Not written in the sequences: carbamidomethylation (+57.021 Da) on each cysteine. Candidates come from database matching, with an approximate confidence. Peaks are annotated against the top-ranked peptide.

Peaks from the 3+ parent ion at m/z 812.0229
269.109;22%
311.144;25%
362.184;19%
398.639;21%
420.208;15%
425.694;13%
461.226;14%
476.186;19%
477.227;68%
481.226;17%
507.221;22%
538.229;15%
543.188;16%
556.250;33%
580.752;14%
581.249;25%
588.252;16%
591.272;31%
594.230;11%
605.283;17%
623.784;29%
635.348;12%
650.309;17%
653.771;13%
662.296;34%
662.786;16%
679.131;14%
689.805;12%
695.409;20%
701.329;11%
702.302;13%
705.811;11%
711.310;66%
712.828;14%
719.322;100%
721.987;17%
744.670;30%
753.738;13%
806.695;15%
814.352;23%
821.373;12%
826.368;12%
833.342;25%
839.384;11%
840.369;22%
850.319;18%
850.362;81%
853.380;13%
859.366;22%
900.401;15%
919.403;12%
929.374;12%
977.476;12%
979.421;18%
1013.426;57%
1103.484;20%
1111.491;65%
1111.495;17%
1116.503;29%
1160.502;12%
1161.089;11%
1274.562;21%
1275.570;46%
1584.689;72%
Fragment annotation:
  420.208 y4+
  477.227 y5+ +G
  605.283 y6+ +Q
  719.322 y7+ +N
  850.362 y8+ +M
  425.694 y8++
  1013.426 y9+ +Y
  507.221 y9++
  1160.502 y10+ +F
  580.752 y10++
  662.296 y11++ +Y
  362.184 b6++
  1111.491 b10+
  556.250 b10++
  1274.562 b11+ +Y
  711.310 b12++ +F
  1584.689 b13+ +Y
  979.421 b16++ +MNQ
  588.252 y6-NH3+
  701.329 y7-H2O+
  702.302 y7-NH3+
  833.342 y8-NH3+
  653.771 y11-NH3++
Rank 1: EELHLTDASDYFYMNQGGDTK
Conf.: 0.90
Molecular formula: C105H152N26O39S; Matched intensity: 52%; Backbone bonds with an ion: 9 of 20; Protein: Myosin-2 (MYO2, P19524); Taxon: Saccharomyces cerevisiae; Measured neutral mass: 2433.047 Da

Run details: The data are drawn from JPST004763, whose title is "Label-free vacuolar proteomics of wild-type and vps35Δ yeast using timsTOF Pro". Species sampled: Saccharomyces cerevisiae. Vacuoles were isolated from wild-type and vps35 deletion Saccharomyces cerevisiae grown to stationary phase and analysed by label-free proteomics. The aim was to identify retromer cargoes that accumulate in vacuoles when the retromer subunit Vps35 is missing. Sample conditions: strain: BY4741; material: isolated vacuoles; genotype: vps35 deletion; time: stationary phase. The sample was digested using trypsin. The experiment used timsTOF Pro as its mass spectrometer.